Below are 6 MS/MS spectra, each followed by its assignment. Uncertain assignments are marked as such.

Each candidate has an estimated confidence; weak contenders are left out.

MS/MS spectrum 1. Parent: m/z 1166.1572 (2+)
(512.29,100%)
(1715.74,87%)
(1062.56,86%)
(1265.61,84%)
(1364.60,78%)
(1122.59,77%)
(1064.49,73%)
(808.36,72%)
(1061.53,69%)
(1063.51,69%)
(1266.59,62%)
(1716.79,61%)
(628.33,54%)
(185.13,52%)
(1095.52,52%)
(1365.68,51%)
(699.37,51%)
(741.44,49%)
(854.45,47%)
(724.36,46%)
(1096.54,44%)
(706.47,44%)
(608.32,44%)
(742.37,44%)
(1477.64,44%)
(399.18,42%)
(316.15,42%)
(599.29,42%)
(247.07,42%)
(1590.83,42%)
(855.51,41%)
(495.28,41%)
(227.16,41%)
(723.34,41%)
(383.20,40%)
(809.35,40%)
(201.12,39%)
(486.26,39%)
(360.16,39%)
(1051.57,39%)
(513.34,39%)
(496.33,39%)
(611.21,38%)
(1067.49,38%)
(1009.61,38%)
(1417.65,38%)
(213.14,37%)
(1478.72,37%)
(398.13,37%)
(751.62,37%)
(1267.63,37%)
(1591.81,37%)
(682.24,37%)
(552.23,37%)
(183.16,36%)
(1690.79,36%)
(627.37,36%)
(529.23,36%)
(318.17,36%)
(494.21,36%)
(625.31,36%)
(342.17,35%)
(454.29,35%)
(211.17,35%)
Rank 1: unidentified

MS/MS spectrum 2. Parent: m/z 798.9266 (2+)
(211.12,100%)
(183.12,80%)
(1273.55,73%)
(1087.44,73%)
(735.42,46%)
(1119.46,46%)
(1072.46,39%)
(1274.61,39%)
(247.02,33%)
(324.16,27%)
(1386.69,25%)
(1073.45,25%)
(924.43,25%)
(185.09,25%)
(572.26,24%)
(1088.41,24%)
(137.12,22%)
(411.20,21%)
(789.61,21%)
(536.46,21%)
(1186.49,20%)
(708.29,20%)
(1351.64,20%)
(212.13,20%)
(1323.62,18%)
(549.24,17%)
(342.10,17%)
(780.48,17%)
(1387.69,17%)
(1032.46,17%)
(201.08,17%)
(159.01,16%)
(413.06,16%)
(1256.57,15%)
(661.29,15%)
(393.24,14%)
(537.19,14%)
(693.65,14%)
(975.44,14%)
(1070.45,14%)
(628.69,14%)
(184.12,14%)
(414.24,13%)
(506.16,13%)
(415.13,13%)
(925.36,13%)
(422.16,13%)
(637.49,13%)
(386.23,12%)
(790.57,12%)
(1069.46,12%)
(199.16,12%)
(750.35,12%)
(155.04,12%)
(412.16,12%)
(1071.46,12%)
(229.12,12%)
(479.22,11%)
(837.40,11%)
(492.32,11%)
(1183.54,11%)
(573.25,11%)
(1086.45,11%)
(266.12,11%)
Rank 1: PLISVYSEK(+8.01)GESSGK(+8.01)
Conf.: high
PTMs: a heavy SILAC label on K9 and a heavy SILAC label on K15
Elemental formula: C57[13C]12H113N13[15N]4O25
From protein: Large ribosomal subunit protein uL4 (RPL4, P36578)
Residues the ladder does not order: G10-E11
Annotation:
155.04	y1
212.13	y2
386.23	y4
572.26	y6
708.29	y7
837.40	y8
924.43	y9
1087.44	y10
1186.49	y11
1273.55	y12
637.49	y12++
1386.69	y13
750.35	y14++
211.12	b2
324.16	b3
411.20	b4
137.12	y1-H2O
1069.46	y10-H2O
1070.45	y10-NH3
1256.57	y12-NH3
393.24	b4-H2O
492.32	b5-H2O
183.12	a2
573.25	y6 iso1
925.36	y9 iso1
1071.46	y10-NH3 iso1
1088.41	y10 iso1
1274.61	y12 iso1
1387.69	y13 iso1

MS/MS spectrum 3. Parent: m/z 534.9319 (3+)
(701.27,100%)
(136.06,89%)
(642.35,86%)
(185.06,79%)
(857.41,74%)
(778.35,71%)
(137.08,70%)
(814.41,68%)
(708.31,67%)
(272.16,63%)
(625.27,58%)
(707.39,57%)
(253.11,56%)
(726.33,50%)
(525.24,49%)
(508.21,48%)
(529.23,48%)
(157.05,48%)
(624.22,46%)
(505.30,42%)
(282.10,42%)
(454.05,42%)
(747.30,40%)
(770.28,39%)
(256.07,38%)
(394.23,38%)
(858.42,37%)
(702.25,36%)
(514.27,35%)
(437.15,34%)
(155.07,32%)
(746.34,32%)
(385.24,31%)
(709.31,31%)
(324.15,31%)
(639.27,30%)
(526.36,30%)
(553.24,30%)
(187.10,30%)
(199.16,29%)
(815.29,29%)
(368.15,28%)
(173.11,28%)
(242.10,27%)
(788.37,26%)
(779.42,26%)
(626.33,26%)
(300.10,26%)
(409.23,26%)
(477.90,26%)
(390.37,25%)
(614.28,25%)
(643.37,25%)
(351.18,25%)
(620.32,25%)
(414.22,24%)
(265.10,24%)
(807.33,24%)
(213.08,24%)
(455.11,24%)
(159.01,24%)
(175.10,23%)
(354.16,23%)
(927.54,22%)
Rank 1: ALDHAMSVASDHNVK(+8.01)
Conf.: high
PTMs: a heavy SILAC label on K15
Elemental formula: C60[13C]6H107N19[15N]2O23S
From protein: PAX3- and PAX7-binding protein 1 (PAXBP1, Q9Y5B6)
Residues the ladder does not order: A1-L2, N13-V14
Annotation:
155.07	y1
368.15	y3
505.30	y4
620.32	y5
707.39	y6
354.16	y6++
778.35	y7
185.06	b2
300.10	b3
437.15	b4
508.21	b5
639.27	b6
726.33	b7
351.18	y3-NH3
282.10	b3-H2O
807.33	b8-H2O
157.05	a2
272.16	a3
409.23	a4
529.23	precursor-H2O+++
779.42	y7 iso1

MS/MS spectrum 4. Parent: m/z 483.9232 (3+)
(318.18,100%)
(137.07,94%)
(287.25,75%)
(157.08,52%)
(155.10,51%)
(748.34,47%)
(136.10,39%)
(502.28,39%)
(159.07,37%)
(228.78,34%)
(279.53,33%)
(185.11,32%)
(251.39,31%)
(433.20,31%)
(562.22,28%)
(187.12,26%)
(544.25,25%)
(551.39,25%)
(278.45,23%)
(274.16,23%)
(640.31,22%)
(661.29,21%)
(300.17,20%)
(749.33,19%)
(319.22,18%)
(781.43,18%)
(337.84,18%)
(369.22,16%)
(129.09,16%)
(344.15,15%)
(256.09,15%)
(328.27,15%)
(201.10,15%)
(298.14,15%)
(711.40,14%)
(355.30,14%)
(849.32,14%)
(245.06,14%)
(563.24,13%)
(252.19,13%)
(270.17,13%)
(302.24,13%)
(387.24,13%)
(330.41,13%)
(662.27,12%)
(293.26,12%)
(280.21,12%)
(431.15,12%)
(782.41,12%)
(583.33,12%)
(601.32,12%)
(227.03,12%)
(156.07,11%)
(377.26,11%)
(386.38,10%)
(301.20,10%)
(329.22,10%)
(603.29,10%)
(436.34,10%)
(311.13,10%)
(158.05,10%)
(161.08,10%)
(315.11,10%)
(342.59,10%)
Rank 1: HK(+8.01)LDVTSVEDYK(+8.01)
Conf.: high
PTMs: a heavy SILAC label on K2 and a heavy SILAC label on K12
Elemental formula: C51[13C]12H100N12[15N]4O22
From protein: T-complex protein 1 subunit epsilon (CCT5, P48643)
Residues the ladder does not order: H1-K2
Annotation:
155.10	y1
318.18	y2
433.20	y3
562.22	y4
661.29	y5
748.34	y6
849.32	y7
274.16	b2
387.24	b3
502.28	b4
601.32	b5
137.07	y1-H2O
300.17	y2-H2O
544.25	y4-H2O
369.22	b3-H2O
583.33	b5-H2O
386.38	b7-H2O++
136.10	imm. Y
563.24	y4 iso1
749.33	y6 iso1

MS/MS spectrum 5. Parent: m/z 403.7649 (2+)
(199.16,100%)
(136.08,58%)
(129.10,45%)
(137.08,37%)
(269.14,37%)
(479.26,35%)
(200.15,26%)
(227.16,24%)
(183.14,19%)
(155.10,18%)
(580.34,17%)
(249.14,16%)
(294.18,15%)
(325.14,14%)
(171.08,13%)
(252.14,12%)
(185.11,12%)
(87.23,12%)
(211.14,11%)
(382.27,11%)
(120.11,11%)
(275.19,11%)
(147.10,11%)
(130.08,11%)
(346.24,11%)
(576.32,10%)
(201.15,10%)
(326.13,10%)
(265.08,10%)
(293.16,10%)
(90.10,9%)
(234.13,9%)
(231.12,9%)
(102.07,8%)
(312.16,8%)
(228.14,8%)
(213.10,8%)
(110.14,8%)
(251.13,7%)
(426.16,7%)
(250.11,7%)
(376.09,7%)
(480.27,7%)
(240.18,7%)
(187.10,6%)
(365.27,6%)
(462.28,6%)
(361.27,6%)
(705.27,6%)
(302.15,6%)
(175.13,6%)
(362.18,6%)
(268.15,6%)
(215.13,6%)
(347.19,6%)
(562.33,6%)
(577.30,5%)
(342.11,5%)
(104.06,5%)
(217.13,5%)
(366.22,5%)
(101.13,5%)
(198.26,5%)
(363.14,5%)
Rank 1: IITPLNK(+8.01)
Conf.: high
PTMs: a heavy SILAC label on K7
Elemental formula: C31[13C]6H67N7[15N]2O10
From protein: Nuclear pore complex protein Nup155 (NUP155, O75694)
Residues the ladder does not order: none
Annotation:
155.10	y1
269.14	y2
382.27	y3
479.26	y4
240.18	y4++
580.34	y5
227.16	b2
251.13	y2-H2O
252.14	y2-NH3
365.27	y3-NH3
462.28	y4-NH3
562.33	y5-H2O
199.16	a2
480.27	y4 iso1

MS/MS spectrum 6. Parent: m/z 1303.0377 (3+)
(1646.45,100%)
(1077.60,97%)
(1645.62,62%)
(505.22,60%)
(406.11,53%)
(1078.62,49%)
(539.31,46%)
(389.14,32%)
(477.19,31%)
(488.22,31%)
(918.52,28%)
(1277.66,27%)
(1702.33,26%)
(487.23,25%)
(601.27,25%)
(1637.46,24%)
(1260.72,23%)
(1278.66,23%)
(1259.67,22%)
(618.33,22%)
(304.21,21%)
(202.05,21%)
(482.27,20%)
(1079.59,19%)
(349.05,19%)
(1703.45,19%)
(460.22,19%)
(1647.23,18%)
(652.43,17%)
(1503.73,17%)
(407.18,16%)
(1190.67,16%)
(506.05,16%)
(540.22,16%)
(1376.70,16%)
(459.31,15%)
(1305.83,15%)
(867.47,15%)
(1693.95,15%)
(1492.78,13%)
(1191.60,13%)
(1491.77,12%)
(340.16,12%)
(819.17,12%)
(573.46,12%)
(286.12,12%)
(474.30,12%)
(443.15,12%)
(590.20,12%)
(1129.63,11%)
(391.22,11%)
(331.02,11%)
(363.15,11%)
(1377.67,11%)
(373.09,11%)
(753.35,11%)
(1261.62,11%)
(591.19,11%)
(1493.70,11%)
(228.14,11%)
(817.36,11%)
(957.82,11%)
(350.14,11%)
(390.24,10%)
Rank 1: NSFGVIPSTPLAIHTPLMPNQSIDVSLPLNTLGPVMK(+8.01)
Conf.: high
PTMs: a heavy SILAC label on K37
Elemental formula: C170[13C]6H288N42[15N]2O51S2
From protein: AP-2 complex subunit beta (AP2B1, P63010)
Residues the ladder does not order: N1-S2, P7-I13, H14-I23, P28-L29, P34-V35, M36-K37
Annotation:
286.12	y2
482.27	y4
539.31	y5
652.43	y6
753.35	y7
867.47	y8
1077.60	y10
1190.67	y11
1277.66	y12
1376.70	y13
1491.77	y14
1305.83	y24++
1645.62	y31++
1702.33	y32++
202.05	b2
349.05	b3
406.11	b4
505.22	b5
618.33	b6
1259.67	y12-H2O
1260.72	y12-NH3
389.14	b4-NH3
487.23	b5-H2O
488.22	b5-NH3
601.27	b6-NH3
477.19	a5
390.24	b4-NH3 iso1
407.18	b4 iso1
506.05	b5 iso1
540.22	y5 iso1
1078.62	y10 iso1
1191.60	y11 iso1
1261.62	y12-NH3 iso1
1278.66	y12 iso1
1377.67	y13 iso1
1492.78	y14 iso1

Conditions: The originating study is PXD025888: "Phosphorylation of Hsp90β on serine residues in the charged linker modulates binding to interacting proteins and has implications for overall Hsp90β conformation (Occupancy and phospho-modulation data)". Sample source (organism): Homo sapiens. Source instrument: Orbitrap Fusion. Fragment tolerance: 0.5 m/z.